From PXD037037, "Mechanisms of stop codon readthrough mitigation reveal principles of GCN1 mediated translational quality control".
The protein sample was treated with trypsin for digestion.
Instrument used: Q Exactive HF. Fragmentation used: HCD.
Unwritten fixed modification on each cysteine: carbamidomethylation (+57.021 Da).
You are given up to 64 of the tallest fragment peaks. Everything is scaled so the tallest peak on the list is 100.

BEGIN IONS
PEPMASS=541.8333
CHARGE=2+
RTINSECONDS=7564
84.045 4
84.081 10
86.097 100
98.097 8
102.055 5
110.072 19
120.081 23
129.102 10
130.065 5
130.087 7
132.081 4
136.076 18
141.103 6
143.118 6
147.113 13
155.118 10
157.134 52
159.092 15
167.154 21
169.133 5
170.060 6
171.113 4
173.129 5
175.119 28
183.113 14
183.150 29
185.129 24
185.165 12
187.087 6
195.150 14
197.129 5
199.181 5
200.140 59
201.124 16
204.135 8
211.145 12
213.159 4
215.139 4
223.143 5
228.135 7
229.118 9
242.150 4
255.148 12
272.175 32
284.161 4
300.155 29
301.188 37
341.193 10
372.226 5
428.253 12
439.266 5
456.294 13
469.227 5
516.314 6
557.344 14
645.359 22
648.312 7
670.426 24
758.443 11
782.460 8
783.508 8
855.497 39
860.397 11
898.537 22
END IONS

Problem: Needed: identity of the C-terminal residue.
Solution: The residue is arginine (R).

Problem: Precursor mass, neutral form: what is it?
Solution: The calculation (m/z − 1.00728) × 2 returns 1081.652 Da.

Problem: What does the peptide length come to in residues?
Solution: The peptide is 10 residues long.

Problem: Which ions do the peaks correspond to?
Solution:
y1+: 175.12
y4+: 456.29
y5+: 557.34
y6+: 670.43
y7+: 783.51
y8+: 898.54
b2+: 185.13
b3+: 300.16
y4-NH3+: 439.27
a2+: 157.13
immonium L/I: 86.10

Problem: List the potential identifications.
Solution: AIDILTPALR (secure, 99%)

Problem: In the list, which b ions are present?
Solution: b2 and b3.

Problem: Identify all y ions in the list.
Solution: y1, y4, y5, y6, y7 and y8.

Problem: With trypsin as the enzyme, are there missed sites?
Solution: There are none.